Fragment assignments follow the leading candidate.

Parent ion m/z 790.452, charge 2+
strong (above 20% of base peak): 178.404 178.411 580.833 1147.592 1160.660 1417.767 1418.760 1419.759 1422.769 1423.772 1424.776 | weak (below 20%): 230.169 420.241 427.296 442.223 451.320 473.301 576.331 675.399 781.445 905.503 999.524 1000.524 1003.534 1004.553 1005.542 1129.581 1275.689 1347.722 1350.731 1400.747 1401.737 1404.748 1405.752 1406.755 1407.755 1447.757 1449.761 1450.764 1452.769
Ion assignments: 451.320: y1 +K(tmtpro); 905.503: y5; 1160.660: y8 +GVV; 580.833: y8(2+); 420.241: b1 +(tmtpro)-D; 576.331: b3 +GV; 675.399: b4 +V; 1129.581: b8; 781.445: prec-H2O(2+)
Top candidate: (tmtpro)-DGVVFGVEK(tmtpro) + a sodium ion in place of a proton (+21.982 Da) (site open), 90%
Organism: Homo sapiens | Measured neutral mass: 1578.889 Da

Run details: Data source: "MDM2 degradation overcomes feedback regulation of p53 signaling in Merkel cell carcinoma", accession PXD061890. Biological source: Homo sapiens. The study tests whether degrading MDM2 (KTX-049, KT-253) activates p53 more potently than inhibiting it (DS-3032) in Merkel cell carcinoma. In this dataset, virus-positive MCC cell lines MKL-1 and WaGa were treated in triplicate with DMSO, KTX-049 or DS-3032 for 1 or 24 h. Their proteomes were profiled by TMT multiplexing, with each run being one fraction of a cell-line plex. Proteolytic enzyme: trypsin. The peptide ions were fragmented by HCD; the mass spectrometer was Orbitrap Fusion Lumos.